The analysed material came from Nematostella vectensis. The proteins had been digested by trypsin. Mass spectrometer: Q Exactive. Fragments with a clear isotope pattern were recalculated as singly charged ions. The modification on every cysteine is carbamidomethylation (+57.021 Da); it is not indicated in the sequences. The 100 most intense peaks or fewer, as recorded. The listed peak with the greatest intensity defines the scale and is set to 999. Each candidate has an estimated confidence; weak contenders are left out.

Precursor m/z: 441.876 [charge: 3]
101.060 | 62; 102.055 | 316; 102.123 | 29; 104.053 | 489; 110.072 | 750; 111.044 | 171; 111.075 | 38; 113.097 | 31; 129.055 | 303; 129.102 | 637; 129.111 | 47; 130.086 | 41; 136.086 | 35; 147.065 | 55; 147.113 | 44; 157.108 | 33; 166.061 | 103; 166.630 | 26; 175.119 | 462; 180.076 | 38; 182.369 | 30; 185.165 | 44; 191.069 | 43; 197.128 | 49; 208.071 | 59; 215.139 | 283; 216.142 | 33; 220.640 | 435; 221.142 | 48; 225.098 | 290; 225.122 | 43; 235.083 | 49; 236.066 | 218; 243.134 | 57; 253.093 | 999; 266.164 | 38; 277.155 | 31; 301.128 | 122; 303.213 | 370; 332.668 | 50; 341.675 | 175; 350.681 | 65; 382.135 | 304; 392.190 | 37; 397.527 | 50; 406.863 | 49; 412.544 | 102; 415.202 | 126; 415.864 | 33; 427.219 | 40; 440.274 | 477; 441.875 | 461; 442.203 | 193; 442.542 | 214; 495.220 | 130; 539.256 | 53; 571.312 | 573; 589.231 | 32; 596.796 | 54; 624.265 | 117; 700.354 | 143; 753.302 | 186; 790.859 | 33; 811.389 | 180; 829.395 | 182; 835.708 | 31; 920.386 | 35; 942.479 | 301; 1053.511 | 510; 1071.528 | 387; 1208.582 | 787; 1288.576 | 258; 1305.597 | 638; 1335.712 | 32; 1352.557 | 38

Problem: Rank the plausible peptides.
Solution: DHELEEMHKR (99%)

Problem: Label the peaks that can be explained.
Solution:
mz,ion
102.055,immonium E
104.053,immonium M
110.072,immonium H
111.075,immonium H isotope
157.108,y1-18
175.119,y1
215.139,internal-EL-28
216.142,internal-EL-28 isotope
220.640,y3^2
221.142,y3^2 isotope
225.098,a2
225.122,internal-EL-18
235.083,b2-18
243.134,internal-EL
253.093,b2
303.213,y2
341.675,y5-18^2
350.681,y5^2
382.135,b3
415.202,y6^2
440.274,y3
441.875,precursor^3
495.220,b4
571.312,y4
624.265,b5
700.354,y5
753.302,b6
811.389,y6-18
829.395,y6
942.479,y7
1053.511,y8-18
1071.528,y8
1208.582,y9